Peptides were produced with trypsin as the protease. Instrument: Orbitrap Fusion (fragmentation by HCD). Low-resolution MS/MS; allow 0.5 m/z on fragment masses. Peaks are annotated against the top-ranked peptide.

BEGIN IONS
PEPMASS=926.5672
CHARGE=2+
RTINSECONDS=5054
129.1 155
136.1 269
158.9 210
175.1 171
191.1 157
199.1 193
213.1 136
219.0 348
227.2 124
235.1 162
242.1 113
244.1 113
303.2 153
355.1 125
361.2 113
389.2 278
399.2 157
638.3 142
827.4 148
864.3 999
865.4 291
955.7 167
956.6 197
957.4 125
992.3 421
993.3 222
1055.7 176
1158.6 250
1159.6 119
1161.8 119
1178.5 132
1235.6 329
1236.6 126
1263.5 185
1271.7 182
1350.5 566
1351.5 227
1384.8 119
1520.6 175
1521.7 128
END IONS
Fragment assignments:
y3 389.2
y10 1158.6
y11 1271.7
y12 1384.8
y15++ 827.4
b2 199.1
b4 355.1
y1-H2O 129.1
y2-H2O 242.1
y10 isotope 1159.6
Top candidate: VVVGLLLGEVIRTNELK
How sure: very likely, 90%
Theoretical neutral mass: 1851.1193 Da | Precursor mass error: +0.3 ppm | Share of listed intensity explained: 20% | Cleavages seen: 6 of 16 | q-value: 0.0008 | Observed mass: 1851.120 Da